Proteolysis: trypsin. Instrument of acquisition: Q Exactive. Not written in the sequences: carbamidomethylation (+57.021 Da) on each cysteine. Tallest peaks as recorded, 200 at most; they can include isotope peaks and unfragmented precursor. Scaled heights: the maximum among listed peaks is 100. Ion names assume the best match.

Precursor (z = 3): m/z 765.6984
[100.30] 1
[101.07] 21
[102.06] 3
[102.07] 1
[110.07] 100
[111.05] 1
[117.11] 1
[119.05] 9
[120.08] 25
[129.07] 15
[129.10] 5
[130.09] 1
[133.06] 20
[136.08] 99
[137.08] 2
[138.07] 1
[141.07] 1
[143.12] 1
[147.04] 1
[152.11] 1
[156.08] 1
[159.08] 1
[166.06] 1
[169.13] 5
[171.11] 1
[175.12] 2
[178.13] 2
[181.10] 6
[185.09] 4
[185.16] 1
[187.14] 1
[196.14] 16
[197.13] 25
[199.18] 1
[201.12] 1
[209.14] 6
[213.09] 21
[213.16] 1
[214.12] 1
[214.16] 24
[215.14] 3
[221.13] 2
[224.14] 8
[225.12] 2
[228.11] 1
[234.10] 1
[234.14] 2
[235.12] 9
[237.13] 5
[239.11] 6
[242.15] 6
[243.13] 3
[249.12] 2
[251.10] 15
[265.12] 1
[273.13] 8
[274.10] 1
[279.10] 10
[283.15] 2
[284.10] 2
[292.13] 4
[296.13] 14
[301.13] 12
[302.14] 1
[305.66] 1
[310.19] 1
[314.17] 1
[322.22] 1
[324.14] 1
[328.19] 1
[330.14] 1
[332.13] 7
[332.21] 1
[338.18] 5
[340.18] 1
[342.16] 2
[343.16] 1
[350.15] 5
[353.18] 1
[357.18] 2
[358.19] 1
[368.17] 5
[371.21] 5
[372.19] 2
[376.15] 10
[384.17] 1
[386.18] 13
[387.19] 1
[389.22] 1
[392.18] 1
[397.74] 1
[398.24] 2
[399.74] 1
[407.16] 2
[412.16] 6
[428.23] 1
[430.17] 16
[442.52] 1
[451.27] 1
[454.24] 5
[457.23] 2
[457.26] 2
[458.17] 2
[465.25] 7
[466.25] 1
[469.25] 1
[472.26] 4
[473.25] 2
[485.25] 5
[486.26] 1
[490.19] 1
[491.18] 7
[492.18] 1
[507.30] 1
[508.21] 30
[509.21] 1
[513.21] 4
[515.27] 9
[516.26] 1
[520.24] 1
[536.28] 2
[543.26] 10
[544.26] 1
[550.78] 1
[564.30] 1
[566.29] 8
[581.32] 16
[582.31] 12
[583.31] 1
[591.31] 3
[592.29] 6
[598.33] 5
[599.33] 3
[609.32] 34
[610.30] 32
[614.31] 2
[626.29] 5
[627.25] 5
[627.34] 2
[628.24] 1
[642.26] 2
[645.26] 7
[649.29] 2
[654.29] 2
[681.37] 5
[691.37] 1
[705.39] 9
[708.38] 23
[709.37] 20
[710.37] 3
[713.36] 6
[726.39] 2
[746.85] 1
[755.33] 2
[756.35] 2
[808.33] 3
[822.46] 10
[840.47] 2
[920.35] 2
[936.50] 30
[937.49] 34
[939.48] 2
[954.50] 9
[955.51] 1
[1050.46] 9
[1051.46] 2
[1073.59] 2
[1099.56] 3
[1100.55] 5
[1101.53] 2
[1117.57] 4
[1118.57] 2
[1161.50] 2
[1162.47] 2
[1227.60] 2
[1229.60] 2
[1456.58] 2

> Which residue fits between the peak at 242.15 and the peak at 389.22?
Observed 147.07, residue mass 147.07, matched to phenylalanine (F).

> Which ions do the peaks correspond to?
ion	m/z
y1 +N	133.06
y2 +Y	296.13
y4 +PD	508.21
y5 +H	645.26
y6 +Y	808.33
y8 +LE	1050.46
b2 +QI	242.15
b3 +F	389.22
b5²⁺ +TH	314.17
b6 +V	726.39
b8 +ID	954.50
b9 +Y	1117.57
y2-NH3	279.10
y4-H2O	490.19
y4-NH3	491.18
y5-H2O	627.25
y5-NH3	628.24
y7-NH3	920.35
y9-NH3	1161.50
b2-H2O	224.14
b2-NH3	225.12
b3-H2O	371.21
b3-NH3	372.19
b4-H2O	472.26
b4-NH3	473.25
b5-H2O	609.32
b5-NH3	610.30
b6-H2O	708.38
b6-NH3	709.37
b7-NH3	822.46
b8-H2O	936.50
b8-NH3	937.49
b9-H2O	1099.56
b9-NH3	1100.55
b9-NH3²⁺	550.78
b10-H2O	1227.60
b10-H2O²⁺	614.31
a1	101.07
a2	214.16
PD-CO internal	185.09
VI-CO internal	185.16
HV-CO internal	209.14
PD internal	213.09
VI internal	213.16
LE-CO internal	215.14
FT-CO internal	221.13
HP internal	235.12
HV internal	237.13
TH internal	239.11
LE internal	243.13
FT internal	249.12
YH-CO internal	273.13
YQ internal	292.13
YH internal	301.13
VID internal	328.19
THV internal	338.18
FTH-H2O internal	368.17
PDY internal	376.15
FTH internal	386.18
IDY internal	392.18
DYQ internal	407.16
EYH-H2O internal	412.16
EYH internal	430.17
THVI internal	451.27
HVID internal	465.25
FTHV internal	485.25
YHPD internal	513.21
IDYQ internal	520.24
LEYH internal	543.26
immonium E	102.06
immonium H	110.07
immonium F	120.08
immonium Y	136.08
a1+i	102.07
immonium Y+i	137.08
YH internal+i	302.14
FTH internal+i	387.19
HVID internal+i	466.25
FTHV internal+i	486.26
y4-NH3+i	492.18
y4+i	509.21
LEYH internal+i	544.26
b6-NH3+i	710.37
b8+i	955.51
y8+i	1051.46
b9+i	1118.57

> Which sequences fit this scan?
1. QIFTHVIDYQLEYHPDYN (near certain, 99%)

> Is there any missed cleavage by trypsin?
Count: 0.

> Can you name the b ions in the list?
b2, b3, b5, b6, b8 and b9.

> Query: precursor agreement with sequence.
Error in ppm: +3.9 (calculated m/z 765.6954).